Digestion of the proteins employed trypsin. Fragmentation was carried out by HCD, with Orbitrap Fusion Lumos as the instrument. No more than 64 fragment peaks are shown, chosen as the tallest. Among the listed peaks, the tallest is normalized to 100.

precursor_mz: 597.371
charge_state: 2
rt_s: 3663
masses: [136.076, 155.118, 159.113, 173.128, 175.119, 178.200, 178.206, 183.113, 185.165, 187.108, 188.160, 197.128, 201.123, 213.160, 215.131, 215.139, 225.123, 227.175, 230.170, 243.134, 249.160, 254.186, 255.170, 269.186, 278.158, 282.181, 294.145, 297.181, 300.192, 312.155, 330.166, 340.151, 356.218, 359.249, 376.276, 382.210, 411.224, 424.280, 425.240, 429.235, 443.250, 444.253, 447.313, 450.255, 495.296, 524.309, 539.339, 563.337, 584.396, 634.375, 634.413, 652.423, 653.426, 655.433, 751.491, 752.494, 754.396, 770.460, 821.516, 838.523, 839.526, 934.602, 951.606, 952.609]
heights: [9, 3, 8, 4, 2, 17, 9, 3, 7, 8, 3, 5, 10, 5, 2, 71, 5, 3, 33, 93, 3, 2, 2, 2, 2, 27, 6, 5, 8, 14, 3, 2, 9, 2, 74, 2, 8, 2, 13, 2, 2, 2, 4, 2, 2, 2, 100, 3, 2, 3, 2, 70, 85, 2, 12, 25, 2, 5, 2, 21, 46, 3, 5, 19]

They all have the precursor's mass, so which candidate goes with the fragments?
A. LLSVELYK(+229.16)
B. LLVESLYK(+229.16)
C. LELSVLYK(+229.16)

Best fit: C
Matches among the b and y ions: 4 for A, 4 for B and 9 for C.

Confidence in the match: near certain, 99%
Fragment assignments:
  539.339 y2
  243.134 b2
  376.276 y1
  215.139 a2
  652.423 y3
  230.170 cleaved tag
  282.181 int(LSV-H2O)
  838.523 y5
  312.155 int(ELS-H2O)
  425.240 b4-H2O
  751.491 y4
  201.123 int(LS)
  136.076 Y immonium
  356.218 b3
  187.108 int(SV)
  300.192 int(LSV)
  159.113 int(SV-CO)
  185.165 int(VL-CO)
  225.123 b2-H2O
  951.606 y6
  213.160 int(VL)
  173.128 int(LS-CO)
  183.113 int(LS-H2O)
  330.166 int(ELS)
  359.249 y1-NH3
  429.235 int(ELSV)
  524.309 b5-H2O
  634.413 y3-H2O
  443.250 b4